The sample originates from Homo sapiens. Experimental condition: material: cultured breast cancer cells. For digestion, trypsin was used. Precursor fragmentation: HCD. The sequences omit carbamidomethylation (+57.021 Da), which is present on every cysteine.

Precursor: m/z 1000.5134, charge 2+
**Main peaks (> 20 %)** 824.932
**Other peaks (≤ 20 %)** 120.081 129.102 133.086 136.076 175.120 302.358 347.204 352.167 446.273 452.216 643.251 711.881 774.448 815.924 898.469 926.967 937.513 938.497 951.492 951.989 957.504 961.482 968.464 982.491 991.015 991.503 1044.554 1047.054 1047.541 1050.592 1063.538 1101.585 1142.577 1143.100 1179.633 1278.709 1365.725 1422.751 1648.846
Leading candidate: FGFPEGSVELYAEKVATR - 99%
Molecular formula: C92H138N22O28; Calculated monoisotopic mass: 1999.0051 Da; Taxon: Homo sapiens
Fragment assignments:
imm(F): 120.081
imm(Y): 136.076
y1: 175.120
y3: 347.204
b3: 352.167
y4: 446.273
y13²⁺: 711.881
y7: 774.448
y15-H2O²⁺: 815.924
y15²⁺: 824.932
y16²⁺: 898.469
y17²⁺: 926.967
y8: 937.513
parent-H2O²⁺: 991.503
y9: 1050.592
y10: 1179.633
y11: 1278.709
y12: 1365.725
y13: 1422.751
y15: 1648.846